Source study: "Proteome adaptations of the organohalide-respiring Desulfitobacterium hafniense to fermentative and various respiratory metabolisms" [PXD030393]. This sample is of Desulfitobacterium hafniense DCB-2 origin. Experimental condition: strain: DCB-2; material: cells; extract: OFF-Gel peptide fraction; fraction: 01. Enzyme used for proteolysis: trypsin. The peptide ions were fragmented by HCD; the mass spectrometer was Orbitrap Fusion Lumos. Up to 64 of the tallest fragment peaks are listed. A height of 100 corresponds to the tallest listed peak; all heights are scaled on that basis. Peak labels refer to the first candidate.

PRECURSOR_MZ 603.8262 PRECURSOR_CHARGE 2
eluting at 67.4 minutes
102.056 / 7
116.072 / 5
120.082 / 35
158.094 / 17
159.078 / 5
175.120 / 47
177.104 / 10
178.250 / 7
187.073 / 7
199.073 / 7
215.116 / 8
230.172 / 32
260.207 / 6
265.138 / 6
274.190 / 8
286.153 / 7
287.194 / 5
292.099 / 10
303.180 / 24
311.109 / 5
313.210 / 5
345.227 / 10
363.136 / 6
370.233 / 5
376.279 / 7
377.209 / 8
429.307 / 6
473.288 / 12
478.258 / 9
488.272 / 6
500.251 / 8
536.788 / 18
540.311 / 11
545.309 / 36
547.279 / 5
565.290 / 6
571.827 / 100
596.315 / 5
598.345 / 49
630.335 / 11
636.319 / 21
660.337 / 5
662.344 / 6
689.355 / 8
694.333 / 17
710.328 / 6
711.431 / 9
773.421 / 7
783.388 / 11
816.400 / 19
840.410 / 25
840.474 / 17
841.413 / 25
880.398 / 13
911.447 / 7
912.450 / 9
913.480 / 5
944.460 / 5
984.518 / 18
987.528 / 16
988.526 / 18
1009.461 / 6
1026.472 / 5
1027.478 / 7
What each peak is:
* 175.12 = y1
* 303.18 = y3
* 545.31 = y5
* 660.34 = y6
* 773.42 = y7
* 287.19 = b1
* 662.34 = b4
* 158.09 = y1-NH3
* 215.12 = y2-NH3
* 286.15 = y3-NH3
* 370.23 = b2-CH4SO
* 598.35 = b4-CH4SO
* 711.43 = b5-CH4SO
* 840.47 = b6-CH4SO
* 571.83 = precursor-CH4SO 2+
* 102.06 = imm. E
* 230.17 = cleaved tag
Top hit: (+229.16)-GM(+15.99)LDIEAGR (99%)
Modifications: a TMT 6/10/11-plex tag on the N-terminus and oxidation on M2
Matched intensity: 44%
Bonds covered: 6 of 8
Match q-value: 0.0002
From protein: Addiction module antitoxin, RelB/DinJ family (Dhaf_3445, B8FPN1)
Taxon: Desulfitobacterium hafniense
Neutral mass: 1205.638 Da
Stretches of unproven order: I5-E6, A7-G8